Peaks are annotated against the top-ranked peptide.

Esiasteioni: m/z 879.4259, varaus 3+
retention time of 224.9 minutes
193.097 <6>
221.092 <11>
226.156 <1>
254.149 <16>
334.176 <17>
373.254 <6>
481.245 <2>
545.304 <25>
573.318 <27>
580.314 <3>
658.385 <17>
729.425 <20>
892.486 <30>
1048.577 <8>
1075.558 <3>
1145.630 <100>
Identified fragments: 193.097 is a2 | 221.092 is b2 | 254.149 is internal VPG | 334.176 is b3 | 373.254 is y3 | 481.245 is b4 | 545.304 is y5 | 573.318 is y11^2 | 580.314 is b5 | 658.385 is y6 | 729.425 is y7 | 892.486 is y8 | 1048.577 is y10 | 1145.630 is y11
Peptide call: GYIFVDDYC(cam)ATSVPGVYAIGDVVR
ID confidence: high, 90%
PTMs: carbamidomethylation on C9 | Elemental formula: C120H178N28O37S | Theoretical neutral mass: 2635.2628 Da | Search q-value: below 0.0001 | Observed mass: 2635.256 Da

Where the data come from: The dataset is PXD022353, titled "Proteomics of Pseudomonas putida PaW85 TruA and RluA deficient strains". Sample from Pseudomonas putida KT2440. Recorded for this sample: strain: PaW85 (KT2440 isogenic); material: whole cells; genotype: rluA deletion; medium: M9 glucose + casamino acids; time: mid-log phase. Protein digestion was performed with trypsin. Recorded on LTQ Orbitrap XL.